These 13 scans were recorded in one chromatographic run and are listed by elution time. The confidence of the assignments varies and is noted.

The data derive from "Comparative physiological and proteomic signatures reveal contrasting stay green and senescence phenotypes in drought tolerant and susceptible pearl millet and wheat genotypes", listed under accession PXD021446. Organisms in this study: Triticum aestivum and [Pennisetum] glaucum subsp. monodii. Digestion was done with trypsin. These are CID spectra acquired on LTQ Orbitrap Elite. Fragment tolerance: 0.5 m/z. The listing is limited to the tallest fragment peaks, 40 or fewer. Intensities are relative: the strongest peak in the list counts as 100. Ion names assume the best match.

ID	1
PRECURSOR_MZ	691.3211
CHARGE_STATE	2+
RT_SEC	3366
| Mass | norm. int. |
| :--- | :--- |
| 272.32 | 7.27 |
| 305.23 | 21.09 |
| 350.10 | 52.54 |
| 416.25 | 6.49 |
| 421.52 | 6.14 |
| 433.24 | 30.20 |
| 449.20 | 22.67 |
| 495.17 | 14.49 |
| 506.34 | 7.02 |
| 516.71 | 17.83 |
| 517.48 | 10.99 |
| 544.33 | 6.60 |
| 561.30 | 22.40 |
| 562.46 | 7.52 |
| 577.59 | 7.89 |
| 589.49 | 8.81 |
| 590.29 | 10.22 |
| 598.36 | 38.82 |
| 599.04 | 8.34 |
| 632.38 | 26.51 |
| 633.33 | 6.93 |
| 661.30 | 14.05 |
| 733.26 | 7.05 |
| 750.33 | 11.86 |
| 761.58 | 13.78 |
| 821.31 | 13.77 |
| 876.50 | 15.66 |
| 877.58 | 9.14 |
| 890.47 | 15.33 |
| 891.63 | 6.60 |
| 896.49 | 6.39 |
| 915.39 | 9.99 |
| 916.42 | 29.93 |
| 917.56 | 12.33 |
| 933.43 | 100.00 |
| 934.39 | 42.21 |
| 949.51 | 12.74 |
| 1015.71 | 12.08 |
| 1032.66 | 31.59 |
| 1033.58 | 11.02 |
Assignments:
y3	433.24
y4	561.30
y5	632.38
y7	876.50
y8	933.43
y9	1032.66
y9^2	516.71
y10^2	598.36
b3	350.10
b4	449.20
b5	506.34
b7	750.33
b8	821.31
b9	949.51
y3-NH3	416.25
y4-NH3	544.33
y8-H2O	915.39
y8-NH3	916.42
y10-H2O^2	589.49
b7-NH3	733.26
y4 13C	562.46
y5 13C	633.33
y7 13C	877.58
y8-NH3 13C	917.56
y8 13C	934.39
y9 13C	1033.58
Peptide candidates:
* DAYVGDEAQSK[Carbamyl]R	fairly high, 90%
Monoisotopic mass: 1380.6270 Da; Stretches of unproven order: D1-A2, D6-E7, S10-R12

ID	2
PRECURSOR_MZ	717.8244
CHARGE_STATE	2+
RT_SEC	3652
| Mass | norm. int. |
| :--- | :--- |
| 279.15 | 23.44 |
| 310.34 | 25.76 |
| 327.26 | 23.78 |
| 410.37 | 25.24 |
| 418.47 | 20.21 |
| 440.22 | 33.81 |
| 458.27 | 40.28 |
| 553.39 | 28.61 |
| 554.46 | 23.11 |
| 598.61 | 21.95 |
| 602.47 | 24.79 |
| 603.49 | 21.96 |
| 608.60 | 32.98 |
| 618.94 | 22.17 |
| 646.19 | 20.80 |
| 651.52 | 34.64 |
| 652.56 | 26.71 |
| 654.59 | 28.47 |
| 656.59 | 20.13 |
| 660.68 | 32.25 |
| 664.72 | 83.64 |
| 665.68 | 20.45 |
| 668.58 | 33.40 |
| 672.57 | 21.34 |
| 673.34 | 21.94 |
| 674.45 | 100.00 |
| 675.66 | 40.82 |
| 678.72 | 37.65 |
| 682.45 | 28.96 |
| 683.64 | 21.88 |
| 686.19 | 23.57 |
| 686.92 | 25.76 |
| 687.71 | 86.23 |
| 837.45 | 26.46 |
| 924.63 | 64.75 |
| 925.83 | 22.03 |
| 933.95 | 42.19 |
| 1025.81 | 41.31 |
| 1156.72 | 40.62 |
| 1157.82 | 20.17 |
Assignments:
y2	310.34
y5	651.52
y8	924.63
y9	1025.81
y10	1156.72
b2	279.15
b3 or y7-H2O^2	410.37
b8-H2O or y7	837.45
y10 13C	1157.82
Peptide candidates:
* MM[Oxidation]MTSGEAVK[Carbamyl]YK	low, 45%
* M[Oxidation]MMTSGEAVK[Carbamyl]YK	very low, 25%
* something unlisted	very low, 30%
The doubt is over which residue is modified.

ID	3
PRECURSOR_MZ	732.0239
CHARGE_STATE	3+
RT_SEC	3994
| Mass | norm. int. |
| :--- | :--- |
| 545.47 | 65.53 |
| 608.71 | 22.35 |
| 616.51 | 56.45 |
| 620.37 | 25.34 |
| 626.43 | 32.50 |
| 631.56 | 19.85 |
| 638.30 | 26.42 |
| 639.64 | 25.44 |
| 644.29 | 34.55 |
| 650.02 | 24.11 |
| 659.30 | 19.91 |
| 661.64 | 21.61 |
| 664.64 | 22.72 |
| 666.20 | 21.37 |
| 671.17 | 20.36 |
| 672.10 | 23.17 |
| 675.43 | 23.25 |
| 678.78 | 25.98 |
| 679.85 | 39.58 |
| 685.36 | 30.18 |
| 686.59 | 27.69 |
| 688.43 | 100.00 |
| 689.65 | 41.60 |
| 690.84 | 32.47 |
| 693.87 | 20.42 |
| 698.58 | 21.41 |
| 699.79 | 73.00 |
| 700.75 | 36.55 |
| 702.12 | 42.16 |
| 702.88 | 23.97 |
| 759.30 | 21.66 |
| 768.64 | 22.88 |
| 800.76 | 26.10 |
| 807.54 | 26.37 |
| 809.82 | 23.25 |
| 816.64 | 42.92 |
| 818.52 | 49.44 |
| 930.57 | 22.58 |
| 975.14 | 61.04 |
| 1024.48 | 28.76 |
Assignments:
y5	545.47
y6	616.51
y8	818.52
y16^2	768.64
b6	659.30
b13^2	638.30
b20^2	975.14
Peptide candidates:
* EVASK[Carbamyl]TNDSAGDGTTTASVLAR	very low, 20%
* [Carbamyl]-EVASKTNDSAGDGTTTASVLAR	very low, 10%
* something unlisted	medium, 70%
The doubt is over which residue is modified.

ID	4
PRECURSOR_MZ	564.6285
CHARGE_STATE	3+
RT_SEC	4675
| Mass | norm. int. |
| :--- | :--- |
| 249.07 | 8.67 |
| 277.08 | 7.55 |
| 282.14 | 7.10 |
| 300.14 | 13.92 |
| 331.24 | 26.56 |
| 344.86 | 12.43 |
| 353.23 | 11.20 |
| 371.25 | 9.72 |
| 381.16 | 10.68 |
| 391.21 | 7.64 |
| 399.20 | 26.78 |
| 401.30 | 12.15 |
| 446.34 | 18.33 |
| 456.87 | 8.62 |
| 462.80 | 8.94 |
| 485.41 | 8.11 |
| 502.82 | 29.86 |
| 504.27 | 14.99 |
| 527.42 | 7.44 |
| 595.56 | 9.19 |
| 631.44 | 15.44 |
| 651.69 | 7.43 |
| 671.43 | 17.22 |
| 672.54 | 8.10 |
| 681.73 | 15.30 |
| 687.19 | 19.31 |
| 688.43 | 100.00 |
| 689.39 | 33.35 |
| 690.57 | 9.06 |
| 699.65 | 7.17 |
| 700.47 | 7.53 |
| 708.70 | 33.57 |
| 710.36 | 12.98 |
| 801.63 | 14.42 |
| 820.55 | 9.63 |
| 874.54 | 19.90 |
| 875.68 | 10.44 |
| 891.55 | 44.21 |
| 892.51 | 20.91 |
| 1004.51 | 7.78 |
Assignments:
y3	331.24
y5	631.44
y6	688.43
y6^2	344.86
y7	801.63
y7^2	401.30
y12^2	651.69
y13^2	708.70
b2	277.08
b3	391.21
b4	504.27
b7	820.55
b8	891.55
b8^2	446.34
b9	1004.51
b9^2	502.82
b12^2	681.73
y6-NH3	671.43
y13-H2O^2	699.65
y6-NH3 13C	672.54
y6 13C	689.39
b8 13C	892.51
Peptide candidates:
* YLNISDNALGEK[Carbamyl]GVR	fairly high, 90%
Monoisotopic mass: 1690.8638 Da; Stretches of unproven order: Y1-L2, S5-N7, E11-K12, G13-R15

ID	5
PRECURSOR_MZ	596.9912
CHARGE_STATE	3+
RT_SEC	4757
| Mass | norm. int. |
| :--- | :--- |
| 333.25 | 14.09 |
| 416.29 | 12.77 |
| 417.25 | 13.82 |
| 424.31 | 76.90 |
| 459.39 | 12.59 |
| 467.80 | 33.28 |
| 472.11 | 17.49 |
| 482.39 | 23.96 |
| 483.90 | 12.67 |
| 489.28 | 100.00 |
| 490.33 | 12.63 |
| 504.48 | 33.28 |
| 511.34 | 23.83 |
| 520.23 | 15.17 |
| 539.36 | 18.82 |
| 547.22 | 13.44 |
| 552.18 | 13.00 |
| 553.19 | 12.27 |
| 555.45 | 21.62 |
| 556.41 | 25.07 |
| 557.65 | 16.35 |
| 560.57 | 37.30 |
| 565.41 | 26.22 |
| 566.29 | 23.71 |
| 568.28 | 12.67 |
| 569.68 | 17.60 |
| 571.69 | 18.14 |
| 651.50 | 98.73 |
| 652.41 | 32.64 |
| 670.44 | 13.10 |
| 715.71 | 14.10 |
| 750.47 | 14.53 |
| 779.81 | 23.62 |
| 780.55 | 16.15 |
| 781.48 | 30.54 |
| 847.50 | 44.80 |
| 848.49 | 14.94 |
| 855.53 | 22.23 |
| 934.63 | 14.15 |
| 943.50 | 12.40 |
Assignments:
y3	417.25
y4	504.48
y5	651.50
y6	750.47
y7	847.50
y7^2	424.31
y8	934.63
y8^2	467.80
y10^2	560.57
b6	670.44
b8	855.53
b9^2	472.11
b5-H2O	565.41
a5	555.45
y5 13C	652.41
y7 13C	848.49
Peptide candidates:
* VLEQLSGQSPVFSK[Carbamyl]AR	low, 40%
* something unlisted	low, 60%

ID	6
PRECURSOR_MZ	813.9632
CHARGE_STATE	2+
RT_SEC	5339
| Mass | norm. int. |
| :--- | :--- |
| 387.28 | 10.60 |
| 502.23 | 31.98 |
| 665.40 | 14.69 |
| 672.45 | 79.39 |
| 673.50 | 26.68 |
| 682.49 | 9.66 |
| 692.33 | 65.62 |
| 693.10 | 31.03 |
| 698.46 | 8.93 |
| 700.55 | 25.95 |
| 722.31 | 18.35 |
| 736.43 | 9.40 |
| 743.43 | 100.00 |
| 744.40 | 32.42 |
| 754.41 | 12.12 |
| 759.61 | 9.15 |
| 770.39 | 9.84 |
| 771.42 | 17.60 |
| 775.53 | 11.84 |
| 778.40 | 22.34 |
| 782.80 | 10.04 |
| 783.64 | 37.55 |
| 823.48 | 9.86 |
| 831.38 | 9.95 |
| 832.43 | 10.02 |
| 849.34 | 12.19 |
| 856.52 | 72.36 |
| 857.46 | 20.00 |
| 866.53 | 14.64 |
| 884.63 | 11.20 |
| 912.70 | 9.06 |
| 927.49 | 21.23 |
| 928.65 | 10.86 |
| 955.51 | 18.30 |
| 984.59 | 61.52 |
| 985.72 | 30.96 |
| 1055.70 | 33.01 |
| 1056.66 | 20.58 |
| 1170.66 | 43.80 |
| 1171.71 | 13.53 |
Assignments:
y3	387.28
y4	502.23
y6	672.45
y7	743.43
y8	856.52
b8	771.42
b8-NH3	754.41
b9-H2O	866.53
a10	927.49
b10 or y9	955.51
y6 13C	673.50
y7 13C	744.40
y8 13C	857.46
Peptide candidates:
* QATKDAGVIAGIN[Deamidated]VLR	medium, 65%
* QATKDAGVIAGLN[Deamidated]VLR	very low, 10%
* QATKDAGVIAGLN[Deamidated]VIR	very low, 10%
These differ only by I and L, which have the same mass.

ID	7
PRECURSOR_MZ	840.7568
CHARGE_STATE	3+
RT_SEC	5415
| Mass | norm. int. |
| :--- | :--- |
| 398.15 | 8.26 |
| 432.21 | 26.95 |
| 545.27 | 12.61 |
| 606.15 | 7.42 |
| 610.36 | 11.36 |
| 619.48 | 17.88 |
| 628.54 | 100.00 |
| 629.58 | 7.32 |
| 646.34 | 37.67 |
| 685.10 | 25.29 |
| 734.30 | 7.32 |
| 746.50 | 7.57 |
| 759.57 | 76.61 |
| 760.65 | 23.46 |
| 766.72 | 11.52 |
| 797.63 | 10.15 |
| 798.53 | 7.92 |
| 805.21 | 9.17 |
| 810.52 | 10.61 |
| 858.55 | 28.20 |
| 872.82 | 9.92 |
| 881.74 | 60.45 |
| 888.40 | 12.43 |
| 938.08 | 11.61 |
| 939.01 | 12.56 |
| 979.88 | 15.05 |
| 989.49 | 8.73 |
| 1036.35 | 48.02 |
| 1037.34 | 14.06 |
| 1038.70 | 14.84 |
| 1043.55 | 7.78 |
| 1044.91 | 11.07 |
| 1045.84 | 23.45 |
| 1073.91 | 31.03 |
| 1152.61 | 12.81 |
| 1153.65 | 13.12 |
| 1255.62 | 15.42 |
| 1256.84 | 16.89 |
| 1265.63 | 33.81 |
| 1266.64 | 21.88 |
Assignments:
y4	432.21
y5	545.27
y6	646.34
y7	759.57
y8	858.55
y10	1043.55
y12	1255.62
y12^2	628.54
y13^2	685.10
y16^2	888.40
b7	746.50
b10	1152.61
b11	1265.63
b16^2	881.74
b17^2	938.08
b19^2	1044.91
b20^2	1073.91
y12-H2O^2	619.48
y7 13C	760.65
b11 13C	1266.64
Peptide candidates:
* TSSAVEK[Carbamyl]NYELPDGQVITIGAER	very low, 35%
* something unlisted	medium, 65%

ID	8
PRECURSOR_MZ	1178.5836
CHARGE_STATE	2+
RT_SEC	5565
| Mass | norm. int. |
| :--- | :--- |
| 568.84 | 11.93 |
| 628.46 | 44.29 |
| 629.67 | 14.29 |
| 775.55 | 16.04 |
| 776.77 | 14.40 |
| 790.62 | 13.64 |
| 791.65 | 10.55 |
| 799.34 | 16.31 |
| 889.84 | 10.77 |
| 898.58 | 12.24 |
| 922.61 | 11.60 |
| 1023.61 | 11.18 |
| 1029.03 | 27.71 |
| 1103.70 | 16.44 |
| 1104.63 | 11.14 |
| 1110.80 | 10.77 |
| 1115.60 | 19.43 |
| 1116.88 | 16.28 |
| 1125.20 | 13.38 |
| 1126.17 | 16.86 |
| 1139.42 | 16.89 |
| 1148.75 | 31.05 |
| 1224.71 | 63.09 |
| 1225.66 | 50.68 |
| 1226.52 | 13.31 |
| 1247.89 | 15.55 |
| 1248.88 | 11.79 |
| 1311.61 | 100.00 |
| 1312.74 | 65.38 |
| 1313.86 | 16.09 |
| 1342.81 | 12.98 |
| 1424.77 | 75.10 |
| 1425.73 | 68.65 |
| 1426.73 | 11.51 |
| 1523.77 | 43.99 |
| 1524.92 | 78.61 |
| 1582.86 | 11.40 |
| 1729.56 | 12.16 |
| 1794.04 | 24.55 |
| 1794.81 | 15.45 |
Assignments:
y6	628.46
y7	775.55
y8	922.61
y9	1023.61
y10	1110.80
y12	1224.71
y13	1311.61
y14	1424.77
y15	1523.77
y18	1794.04
b10-NH3	1115.60
y12 13C	1225.66
y13 13C	1312.74
y14 13C	1425.73
Peptide candidates:
* K[Carbamyl]DLYGNVVLSGGSTM[Oxidation]FPGIADR	very low, 25%
* [Carbamyl]-KDLYGNVVLSGGSTM[Oxidation]FPGIADR	very low, 15%
* something unlisted	low, 60%
The doubt is over which residue is modified.

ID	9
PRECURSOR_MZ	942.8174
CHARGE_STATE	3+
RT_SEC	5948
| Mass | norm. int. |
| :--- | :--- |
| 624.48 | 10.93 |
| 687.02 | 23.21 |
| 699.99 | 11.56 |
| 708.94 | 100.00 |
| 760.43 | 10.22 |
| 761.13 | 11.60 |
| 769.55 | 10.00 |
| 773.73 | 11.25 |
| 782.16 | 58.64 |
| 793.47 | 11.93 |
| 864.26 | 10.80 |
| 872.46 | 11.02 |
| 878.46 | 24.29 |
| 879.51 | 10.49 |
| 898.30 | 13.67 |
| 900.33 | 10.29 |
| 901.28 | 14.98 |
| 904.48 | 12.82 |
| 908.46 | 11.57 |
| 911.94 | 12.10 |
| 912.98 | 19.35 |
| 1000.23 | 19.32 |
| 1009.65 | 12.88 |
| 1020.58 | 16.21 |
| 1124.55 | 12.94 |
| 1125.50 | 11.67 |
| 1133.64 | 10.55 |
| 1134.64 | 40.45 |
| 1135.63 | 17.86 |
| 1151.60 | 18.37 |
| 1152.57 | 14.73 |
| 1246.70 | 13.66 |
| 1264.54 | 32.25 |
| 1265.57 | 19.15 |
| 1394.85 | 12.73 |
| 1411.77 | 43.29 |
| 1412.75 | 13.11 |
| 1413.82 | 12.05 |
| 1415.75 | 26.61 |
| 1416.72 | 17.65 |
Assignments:
y9	1020.58
y10	1134.64
y11^2	624.48
y13	1415.75
y14^2	782.16
b6	793.47
b10	1151.60
b11	1264.54
b12	1411.77
b10-H2O	1133.64
b11-H2O	1246.70
y10 13C	1135.63
b10 13C	1152.57
b11 13C	1265.57
b12 13C	1412.75
y13 13C	1416.72
Peptide candidates:
* LYQMQESGTLLFPAINVNDSVTK[Carbamyl]SK	low, 40%
* something unlisted	low, 60%

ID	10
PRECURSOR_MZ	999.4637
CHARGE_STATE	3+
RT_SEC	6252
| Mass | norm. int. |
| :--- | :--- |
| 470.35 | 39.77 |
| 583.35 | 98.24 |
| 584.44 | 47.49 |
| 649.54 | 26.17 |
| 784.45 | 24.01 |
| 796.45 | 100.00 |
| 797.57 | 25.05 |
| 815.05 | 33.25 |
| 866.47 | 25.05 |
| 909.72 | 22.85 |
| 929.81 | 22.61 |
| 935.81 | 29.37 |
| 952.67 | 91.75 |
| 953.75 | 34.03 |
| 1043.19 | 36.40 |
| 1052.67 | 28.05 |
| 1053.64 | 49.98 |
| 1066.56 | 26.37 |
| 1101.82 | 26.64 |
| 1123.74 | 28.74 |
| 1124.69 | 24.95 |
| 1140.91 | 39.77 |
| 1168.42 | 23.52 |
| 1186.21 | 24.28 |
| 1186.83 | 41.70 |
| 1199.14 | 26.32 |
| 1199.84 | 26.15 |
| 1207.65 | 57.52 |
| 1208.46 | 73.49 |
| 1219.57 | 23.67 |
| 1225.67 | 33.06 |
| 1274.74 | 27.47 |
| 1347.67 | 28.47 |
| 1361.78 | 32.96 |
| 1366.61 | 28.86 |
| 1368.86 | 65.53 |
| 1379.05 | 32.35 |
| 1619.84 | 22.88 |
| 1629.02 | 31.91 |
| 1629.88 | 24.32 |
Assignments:
y5	649.54
y6	796.45
y8	952.67
y9	1053.64
y10	1140.91
y12	1368.86
y22^2	1207.65
b4	470.35
b5	583.35
b7	866.47
b9	1052.67
b13	1366.61
b15	1629.02
b15^2	815.05
b10 or y10-NH3	1123.74
b5 13C	584.44
y6 13C	797.57
y8 13C	953.75
b15 13C	1629.88
Peptide candidates:
* NPEEIPWGEAGADYVVESTGVFTDK[Carbamyl]DK	low, 40%
* something unlisted	low, 60%

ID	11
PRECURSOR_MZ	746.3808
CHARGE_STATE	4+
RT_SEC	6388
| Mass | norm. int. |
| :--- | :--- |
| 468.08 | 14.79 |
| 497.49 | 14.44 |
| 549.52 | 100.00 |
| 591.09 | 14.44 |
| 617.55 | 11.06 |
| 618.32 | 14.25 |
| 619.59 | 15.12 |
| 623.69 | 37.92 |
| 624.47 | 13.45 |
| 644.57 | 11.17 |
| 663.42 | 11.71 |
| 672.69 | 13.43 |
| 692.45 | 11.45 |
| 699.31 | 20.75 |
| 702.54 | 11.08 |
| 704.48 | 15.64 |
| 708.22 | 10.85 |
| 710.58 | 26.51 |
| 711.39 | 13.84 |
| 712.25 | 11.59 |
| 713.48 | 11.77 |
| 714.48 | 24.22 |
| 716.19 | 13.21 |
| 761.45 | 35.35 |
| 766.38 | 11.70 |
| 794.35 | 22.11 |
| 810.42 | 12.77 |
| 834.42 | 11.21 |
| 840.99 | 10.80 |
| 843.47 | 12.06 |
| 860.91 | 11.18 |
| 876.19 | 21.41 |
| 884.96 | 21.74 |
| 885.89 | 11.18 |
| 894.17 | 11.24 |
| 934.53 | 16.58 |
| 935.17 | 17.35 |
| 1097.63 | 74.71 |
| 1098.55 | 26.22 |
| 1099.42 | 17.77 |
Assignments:
y6	766.38
y9	1097.63
y9^2	549.52
y15^2	840.99
y16^3	618.32
b16^2	843.47
b17^2	894.17
y9 13C	1098.55
Peptide candidates:
* EIAEAFLGNSVK[Carbamyl]NAVVTVPAYFNDSQR	very low, 30%
* [Carbamyl]-EIAEAFLGNSVKNAVVTVPAYFNDSQR	very low, 5%
* something unlisted	medium, 65%
The doubt is over which residue is modified.

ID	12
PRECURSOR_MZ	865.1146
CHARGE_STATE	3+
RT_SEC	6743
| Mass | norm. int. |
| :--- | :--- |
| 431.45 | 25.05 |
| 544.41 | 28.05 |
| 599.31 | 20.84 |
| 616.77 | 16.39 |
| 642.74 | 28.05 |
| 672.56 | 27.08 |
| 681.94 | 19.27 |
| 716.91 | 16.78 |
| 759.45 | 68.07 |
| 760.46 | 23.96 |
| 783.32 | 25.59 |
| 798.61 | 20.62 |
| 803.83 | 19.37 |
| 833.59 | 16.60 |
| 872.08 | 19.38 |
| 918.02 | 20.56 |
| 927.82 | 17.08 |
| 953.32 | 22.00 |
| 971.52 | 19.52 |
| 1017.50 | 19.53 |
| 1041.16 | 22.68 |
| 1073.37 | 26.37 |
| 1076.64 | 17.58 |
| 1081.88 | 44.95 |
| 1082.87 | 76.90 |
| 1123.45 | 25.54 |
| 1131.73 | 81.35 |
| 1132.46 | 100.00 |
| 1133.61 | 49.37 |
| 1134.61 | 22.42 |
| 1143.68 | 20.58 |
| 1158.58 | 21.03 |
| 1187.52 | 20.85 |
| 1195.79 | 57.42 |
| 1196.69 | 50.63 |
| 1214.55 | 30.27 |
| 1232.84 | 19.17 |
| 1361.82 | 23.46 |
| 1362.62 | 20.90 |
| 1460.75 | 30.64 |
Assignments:
y4	431.45
y5	544.41
y7	759.45
y10	1076.64
y12^2	616.77
y15^2	783.32
y21^2	1041.16
b9	971.52
b11	1143.68
b12	1214.55
b14	1460.75
b18^2	918.02
b22^2	1131.73
b23^2	1195.79
y14-H2O^2	716.91
b21-H2O^2	1073.37
y6 or b13-H2O^2	672.56
b21^2 or y22-H2O^2	1081.88
y12 or y24^2	1232.84
b13 or y13-H2O	1361.82
y7 13C	760.46
Peptide candidates:
* EK[Carbamyl]LVDTNGAGDAFVGGFLSQLVQGK	fairly high, 85%
* something unlisted	very low, 15%
Monoisotopic mass: 2592.3184 Da; Stretches of unproven order: E1-V4, D5-A9, G16-L18, S19-Q20, G24-K25

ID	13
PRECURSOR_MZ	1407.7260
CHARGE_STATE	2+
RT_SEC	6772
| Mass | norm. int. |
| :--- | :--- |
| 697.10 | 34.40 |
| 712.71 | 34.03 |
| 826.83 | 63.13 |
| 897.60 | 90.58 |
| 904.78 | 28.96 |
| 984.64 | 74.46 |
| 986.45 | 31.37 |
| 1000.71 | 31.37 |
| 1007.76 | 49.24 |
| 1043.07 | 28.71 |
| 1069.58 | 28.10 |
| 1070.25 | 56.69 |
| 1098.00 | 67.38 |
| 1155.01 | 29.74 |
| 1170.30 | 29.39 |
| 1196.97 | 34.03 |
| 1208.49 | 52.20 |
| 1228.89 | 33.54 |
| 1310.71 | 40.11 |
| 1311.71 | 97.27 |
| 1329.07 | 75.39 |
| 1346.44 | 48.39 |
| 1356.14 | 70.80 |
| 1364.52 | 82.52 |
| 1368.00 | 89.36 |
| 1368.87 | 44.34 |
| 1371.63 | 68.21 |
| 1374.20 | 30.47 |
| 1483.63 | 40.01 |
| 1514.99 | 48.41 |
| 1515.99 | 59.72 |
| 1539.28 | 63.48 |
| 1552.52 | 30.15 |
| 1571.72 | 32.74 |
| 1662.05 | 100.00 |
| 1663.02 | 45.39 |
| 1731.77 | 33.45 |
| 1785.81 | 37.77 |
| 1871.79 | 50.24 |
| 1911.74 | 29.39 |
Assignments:
y7	712.71
y8	826.83
y9	897.60
y10	984.64
y12	1196.97
y13	1311.71
y14	1368.87
y15	1515.99
y16	1663.02
y23^2	1208.49
Peptide candidates:
* ANVDPSLVQEVFFGN[Deamidated]VLSANLGQAPAR	low, 60%
* ANVDPSLVQ[Deamidated]EVFFGNVLSANLGQAPAR	very low, 15%
* AN[Deamidated]VDPSLVQEVFFGNVLSANLGQAPAR	very low, 15%